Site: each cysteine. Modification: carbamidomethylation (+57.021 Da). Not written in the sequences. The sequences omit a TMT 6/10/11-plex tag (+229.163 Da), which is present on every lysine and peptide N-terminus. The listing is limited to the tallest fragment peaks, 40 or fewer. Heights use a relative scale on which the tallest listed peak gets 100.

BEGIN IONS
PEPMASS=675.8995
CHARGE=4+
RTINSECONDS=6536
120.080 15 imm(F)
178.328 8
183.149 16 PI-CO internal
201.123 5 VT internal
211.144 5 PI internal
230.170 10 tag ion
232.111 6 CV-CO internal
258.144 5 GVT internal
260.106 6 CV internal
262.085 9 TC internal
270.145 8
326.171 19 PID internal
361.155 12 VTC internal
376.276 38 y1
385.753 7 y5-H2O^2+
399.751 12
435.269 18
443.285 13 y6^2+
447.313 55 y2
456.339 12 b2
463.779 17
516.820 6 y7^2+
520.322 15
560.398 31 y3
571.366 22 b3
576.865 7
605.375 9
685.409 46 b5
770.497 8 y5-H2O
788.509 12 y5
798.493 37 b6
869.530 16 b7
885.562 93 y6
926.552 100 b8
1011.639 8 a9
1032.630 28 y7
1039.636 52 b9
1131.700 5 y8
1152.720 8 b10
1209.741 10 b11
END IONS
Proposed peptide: LIN[+0.9840]GGIAGLIGVTCVFPIDLAK (0.99)
PTMs: deamidation on N3; Formula: C119[13C]8H212N26[15N]2O33S; Calculated monoisotopic mass: 2699.5701 Da; Precursor error: -0.5 ppm; Measured neutral mass: 2699.569 Da

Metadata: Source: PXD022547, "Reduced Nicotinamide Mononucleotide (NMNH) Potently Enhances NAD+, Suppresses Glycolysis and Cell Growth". The sample comes from Homo sapiens. Sample conditions: material: cultured cells. The proteins had been digested by trypsin. Measured on Orbitrap Fusion Lumos (HCD).